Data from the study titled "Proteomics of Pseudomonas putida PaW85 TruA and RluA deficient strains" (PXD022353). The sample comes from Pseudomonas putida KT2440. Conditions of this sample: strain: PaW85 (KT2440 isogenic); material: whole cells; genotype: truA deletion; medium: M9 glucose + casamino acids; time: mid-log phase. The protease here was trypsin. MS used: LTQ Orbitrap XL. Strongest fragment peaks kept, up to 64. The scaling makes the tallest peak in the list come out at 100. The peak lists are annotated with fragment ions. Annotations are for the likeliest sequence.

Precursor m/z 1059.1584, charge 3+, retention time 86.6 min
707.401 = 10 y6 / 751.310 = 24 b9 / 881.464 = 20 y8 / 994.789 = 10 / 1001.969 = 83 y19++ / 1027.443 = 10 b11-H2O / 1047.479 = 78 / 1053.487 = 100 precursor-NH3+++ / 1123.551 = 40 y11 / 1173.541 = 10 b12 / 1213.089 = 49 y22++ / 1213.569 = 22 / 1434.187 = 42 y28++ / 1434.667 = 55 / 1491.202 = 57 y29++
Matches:
#1 GHNGGGGVDFFKPHETTNAEGNASSPHNLAR (prob. 60%)
Observed mass: 3174.453 Da